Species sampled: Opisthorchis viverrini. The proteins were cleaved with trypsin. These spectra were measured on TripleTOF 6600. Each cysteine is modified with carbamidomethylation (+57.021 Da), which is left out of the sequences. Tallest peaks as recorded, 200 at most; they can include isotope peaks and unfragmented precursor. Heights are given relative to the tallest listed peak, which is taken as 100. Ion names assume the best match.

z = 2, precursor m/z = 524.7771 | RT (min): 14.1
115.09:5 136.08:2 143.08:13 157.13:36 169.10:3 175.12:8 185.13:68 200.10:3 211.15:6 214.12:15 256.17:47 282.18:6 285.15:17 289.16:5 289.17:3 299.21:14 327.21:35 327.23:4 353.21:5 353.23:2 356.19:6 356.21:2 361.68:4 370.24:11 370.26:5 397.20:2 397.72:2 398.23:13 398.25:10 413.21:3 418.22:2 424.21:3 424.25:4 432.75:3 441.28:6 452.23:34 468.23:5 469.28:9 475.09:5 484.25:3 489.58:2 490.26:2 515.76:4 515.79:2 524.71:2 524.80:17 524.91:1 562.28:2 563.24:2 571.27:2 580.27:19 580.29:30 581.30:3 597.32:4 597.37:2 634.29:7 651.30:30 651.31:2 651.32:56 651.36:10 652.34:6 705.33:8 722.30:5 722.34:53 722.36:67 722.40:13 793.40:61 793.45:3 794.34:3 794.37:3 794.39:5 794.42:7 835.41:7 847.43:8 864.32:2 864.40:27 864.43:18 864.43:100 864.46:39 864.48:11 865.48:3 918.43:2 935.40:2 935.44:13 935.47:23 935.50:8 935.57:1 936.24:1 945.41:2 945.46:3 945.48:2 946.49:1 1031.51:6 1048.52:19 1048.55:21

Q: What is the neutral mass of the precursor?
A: Computed: 1047.540 Da. Method: (m/z − 1.00728) × 2.

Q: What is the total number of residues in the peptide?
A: Length: 10 residues.

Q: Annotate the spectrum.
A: 175.12 is y1, 289.16 is y2, 452.23 is y3, 580.29 is y4, 651.32 is y5, 722.36 is y6, 361.68 is y6++, 793.40 is y7, 397.20 is y7++, 864.43 is y8, 935.47 is y9, 468.23 is y9++, 185.13 is b2, 256.17 is b3, 327.21 is b4, 469.28 is b6, 597.32 is b7, 634.29 is y5-NH3, 705.33 is y6-NH3, 424.21 is y8-NH3++, 918.43 is y9-NH3, 157.13 is a2, 299.21 is a4, 1048.55 is parent, 143.08 is int AA, 285.15 is int AAAA, 136.08 is imm(Y)

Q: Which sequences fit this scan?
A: LAAAAAQYNR 99%

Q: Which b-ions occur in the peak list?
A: b2, b3, b4, b6 and b7.

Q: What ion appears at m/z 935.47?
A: You are looking at y9 at m/z 935.47, which corresponds to the last 9 residues (AAAAAQYNR), charge 1+.

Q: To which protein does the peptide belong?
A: F-actin-capping protein subunit alpha (T265_03906, A0A075A1K5), residues 118 to 127; it is shared, with other genes numbering 1.